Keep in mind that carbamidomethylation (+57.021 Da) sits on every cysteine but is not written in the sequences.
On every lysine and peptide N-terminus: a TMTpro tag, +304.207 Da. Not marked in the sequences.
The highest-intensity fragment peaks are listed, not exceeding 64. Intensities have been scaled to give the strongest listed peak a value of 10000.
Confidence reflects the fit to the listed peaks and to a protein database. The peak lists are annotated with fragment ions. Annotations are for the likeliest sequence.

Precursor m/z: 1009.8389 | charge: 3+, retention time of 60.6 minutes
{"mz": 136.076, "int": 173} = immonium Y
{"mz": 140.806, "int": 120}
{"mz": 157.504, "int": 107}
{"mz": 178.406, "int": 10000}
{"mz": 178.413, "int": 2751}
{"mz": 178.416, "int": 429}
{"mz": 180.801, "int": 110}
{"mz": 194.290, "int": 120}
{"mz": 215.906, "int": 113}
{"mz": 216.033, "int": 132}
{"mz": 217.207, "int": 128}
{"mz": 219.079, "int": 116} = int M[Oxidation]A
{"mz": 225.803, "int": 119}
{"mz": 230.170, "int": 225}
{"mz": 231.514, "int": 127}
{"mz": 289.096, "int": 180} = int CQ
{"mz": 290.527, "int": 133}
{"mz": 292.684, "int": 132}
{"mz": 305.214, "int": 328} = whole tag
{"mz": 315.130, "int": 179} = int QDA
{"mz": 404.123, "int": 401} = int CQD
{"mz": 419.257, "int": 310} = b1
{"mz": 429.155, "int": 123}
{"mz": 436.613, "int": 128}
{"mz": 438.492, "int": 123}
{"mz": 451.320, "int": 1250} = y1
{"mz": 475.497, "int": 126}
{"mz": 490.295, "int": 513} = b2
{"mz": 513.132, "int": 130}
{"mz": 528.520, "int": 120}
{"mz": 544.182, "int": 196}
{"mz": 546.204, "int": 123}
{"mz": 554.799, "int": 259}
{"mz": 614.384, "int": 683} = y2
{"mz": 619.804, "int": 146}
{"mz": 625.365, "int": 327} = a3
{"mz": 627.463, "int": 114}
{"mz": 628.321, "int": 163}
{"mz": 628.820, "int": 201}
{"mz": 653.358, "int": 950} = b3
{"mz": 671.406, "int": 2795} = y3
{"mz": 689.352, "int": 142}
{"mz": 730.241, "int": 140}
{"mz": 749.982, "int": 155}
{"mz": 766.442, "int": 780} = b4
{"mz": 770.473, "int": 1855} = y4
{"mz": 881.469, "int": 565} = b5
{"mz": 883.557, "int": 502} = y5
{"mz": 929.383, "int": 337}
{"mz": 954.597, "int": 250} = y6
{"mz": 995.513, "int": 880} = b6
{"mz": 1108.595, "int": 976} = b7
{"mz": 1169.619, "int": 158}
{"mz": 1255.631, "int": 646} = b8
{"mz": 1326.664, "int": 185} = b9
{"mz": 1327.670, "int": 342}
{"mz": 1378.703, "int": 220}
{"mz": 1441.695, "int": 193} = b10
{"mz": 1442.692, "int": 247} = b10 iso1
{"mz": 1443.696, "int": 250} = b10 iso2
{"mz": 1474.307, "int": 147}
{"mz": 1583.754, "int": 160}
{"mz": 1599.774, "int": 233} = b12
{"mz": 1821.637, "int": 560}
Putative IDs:
- NAYIDNLM[Oxidation]ADGTCQDAAIVGYK - 0.99
Formula: C118[13C]14H209N29[15N]4O43S2; Calculated mass: 3026.4975 Da; Share of listed intensity explained: 45%; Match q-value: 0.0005; Organism: Homo sapiens; Neutral mass: 3026.495 Da; Order not shown by the fragments: G11-T12, C13-A16

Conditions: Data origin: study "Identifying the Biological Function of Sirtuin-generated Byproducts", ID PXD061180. Species: Homo sapiens. Experimental condition: strain: HCT116; material: cell lysate; extract: soluble fraction after 48-58 °C heat gradient; multiplexed treatments: water control, O-acetyl-ADP-ribose, ADP-ribose, nicotinamide, NAD, AMP (1 mM each). The protease used was trypsin. Spectra from Orbitrap Fusion Lumos, fragmentation method HCD.